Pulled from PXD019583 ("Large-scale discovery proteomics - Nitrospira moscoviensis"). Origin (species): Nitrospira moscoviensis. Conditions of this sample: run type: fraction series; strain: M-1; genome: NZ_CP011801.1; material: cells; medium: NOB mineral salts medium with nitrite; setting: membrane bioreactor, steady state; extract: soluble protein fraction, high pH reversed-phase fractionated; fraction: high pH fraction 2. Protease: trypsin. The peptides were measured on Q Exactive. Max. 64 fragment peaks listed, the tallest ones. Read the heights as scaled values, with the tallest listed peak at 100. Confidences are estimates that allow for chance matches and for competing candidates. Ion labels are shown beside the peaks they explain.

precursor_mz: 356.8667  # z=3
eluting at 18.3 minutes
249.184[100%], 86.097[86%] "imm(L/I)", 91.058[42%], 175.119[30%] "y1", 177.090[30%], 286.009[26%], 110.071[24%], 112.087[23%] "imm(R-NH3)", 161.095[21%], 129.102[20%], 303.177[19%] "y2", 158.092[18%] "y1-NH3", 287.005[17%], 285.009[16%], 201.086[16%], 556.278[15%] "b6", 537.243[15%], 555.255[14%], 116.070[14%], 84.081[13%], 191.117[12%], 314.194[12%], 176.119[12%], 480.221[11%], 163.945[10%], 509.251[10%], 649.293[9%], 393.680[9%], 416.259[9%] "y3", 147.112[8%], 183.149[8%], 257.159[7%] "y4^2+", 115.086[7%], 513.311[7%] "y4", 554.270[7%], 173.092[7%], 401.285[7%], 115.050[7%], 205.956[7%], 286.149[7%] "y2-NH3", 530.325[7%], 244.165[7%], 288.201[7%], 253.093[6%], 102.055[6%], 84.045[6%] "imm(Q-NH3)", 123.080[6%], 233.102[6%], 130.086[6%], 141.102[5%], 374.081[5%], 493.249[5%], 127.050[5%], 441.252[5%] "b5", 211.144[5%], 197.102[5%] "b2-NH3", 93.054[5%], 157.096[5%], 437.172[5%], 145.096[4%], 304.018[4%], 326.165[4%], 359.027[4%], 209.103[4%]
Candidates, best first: {"GRLGGDPIQR": 0.99}
Chemical formula: C44H77N17O14 | Theoretical neutral mass: 1067.5836 Da | Precursor mass error: -5.0 ppm | Backbone bonds with an ion: 5 of 9 | From protein: inorganic diphosphatase (ppa, A0A0K2GBL8) | Protein's organism: Nitrospira moscoviensis | Observed mass: 1067.578 Da | Order not fixed by the main ion series: G1-G5